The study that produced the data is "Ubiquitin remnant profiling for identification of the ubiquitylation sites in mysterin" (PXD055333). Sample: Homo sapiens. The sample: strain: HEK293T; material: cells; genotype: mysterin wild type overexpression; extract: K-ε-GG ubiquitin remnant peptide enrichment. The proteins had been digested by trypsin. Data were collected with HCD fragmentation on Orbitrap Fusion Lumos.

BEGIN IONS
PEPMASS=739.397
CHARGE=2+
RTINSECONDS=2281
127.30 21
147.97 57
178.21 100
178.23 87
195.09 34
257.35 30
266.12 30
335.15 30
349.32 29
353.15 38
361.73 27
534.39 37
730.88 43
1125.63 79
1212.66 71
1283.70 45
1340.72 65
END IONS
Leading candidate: HGASPELQK[+114.0429]QIR
Chance of being right: 0.90
Competing matches: nothing close
PTMs: a diglycine remnant of ubiquitin on K9
Molecular formula: C62H104N22O20
Calculated mass: 1476.7797 Da
Source protein: Peroxisomal membrane protein 11B (PEX11B, O96011)
Position in protein: 35-46
Taxon: Homo sapiens
Residues the ladder does not order: P5-R12
Explained peaks:
195.09  b(2)
266.12  b(3)
335.15  b(4)-H2O
353.15  b(4)
730.88  precursor-NH3++
1125.63  y(8)
1212.66  y(9)
1283.70  y(10)
1340.72  y(11)